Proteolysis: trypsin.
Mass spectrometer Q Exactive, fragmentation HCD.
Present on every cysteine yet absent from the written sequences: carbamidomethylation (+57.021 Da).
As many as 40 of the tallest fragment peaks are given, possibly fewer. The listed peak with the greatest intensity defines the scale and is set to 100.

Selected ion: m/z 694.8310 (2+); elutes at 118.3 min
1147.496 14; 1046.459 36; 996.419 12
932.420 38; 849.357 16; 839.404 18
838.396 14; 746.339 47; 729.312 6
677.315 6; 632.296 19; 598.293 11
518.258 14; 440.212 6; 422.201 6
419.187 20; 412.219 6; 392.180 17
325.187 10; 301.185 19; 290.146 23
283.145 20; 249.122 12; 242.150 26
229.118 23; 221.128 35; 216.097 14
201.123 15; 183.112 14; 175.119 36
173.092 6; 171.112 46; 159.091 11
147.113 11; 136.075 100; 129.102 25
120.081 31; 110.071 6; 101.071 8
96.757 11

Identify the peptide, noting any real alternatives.
* LGATNWNNVEDR: 99%

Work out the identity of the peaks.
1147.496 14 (y9); 1046.459 36 (y8); 996.419 12 (unknown)
932.420 38 (y7); 849.357 16 (unknown); 839.404 18 (unknown)
838.396 14 (unknown); 746.339 47 (y6); 729.312 6 (y6-NH3)
677.315 6 (unknown); 632.296 19 (y5); 598.293 11 (unknown)
518.258 14 (y4); 440.212 6 (b5-NH3); 422.201 6 (unknown)
419.187 20 (y3); 412.219 6 (unknown); 392.180 17 (unknown)
325.187 10 (b4-H2O); 301.185 19 (unknown); 290.146 23 (y2)
283.145 20 (unknown); 249.122 12 (unknown); 242.150 26 (b3)
229.118 23 (int(VE)); 221.128 35 (unknown); 216.097 14 (int(TN))
201.123 15 (int(VE-CO)); 183.112 14 (unknown); 175.119 36 (y1)
173.092 6 (int(AT)); 171.112 46 (b2); 159.091 11 (imm(W))
147.113 11 (unknown); 136.075 100 (unknown); 129.102 25 (unknown)
120.081 31 (unknown); 110.071 6 (unknown); 101.071 8 (unknown)
96.757 11 (unknown)

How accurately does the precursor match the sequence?
Taking 694.8313 as the calculated m/z, the error equals -0.4 ppm.

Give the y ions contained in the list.
y1, y2, y3, y4, y5, y6, y7, y8 and y9.

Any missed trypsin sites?
There are none.